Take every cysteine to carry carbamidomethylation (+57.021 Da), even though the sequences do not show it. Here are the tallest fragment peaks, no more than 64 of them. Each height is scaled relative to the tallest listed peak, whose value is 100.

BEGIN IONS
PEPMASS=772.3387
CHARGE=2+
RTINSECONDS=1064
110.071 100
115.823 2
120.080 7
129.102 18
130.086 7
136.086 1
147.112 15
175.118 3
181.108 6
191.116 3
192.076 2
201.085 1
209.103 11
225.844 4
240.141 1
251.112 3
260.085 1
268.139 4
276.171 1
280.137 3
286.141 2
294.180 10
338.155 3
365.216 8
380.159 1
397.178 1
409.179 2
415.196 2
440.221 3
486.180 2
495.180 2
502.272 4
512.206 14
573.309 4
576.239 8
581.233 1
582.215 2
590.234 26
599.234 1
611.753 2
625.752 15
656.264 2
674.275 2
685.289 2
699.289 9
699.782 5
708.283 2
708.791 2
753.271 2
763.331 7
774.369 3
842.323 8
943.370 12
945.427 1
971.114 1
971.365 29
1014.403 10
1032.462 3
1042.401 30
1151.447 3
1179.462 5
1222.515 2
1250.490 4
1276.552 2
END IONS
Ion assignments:
  110.07 H immonium
  120.08 F immonium
  129.10 y1-H2O
  130.09 y1-NH3
  147.11 y1
  181.11 internal-AH-CO
  201.09 internal-AE
  209.10 internal-AH
  240.14 a2
  251.11 b2-NH3
  260.09 internal-DSG
  268.14 b2
  276.17 y2-H2O
  280.14 internal-AHA
  294.18 y2
  365.22 y3
  380.16 b3-NH3
  397.18 b3
  409.18 internal-AEAH
  486.18 b9²⁺
  495.18 b4-NH3
  502.27 y4
  512.21 b4
  573.31 y5
  581.23 b5-H2O
  582.22 b5-NH3
  590.23 b11²⁺
  599.23 b5
  625.75 b12²⁺
  656.26 b6
  699.29 b13²⁺
  753.27 b7-H2O
  763.33 precursor-H2O²⁺
  842.32 b8
  943.37 a9
  945.43 y9
  971.37 b9
  1014.40 a10
  1032.46 y10
  1042.40 b10
  1179.46 b11
  1250.49 b12
  1276.55 y12
Proposed sequence: (pyro)-EREDSGDAEAHAFK [leaning, 75%]
Neutral mass: 1542.663 Da

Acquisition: Source organism: Homo sapiens. Sample conditions: strain: Expi293F; material: purified recombinant PBAF complex bound to acetylated nucleosome; treatment: DSS cross-linking with ADP-BeF3. Cleaved with trypsin. Spectra were recorded on Q Exactive using HCD fragmentation.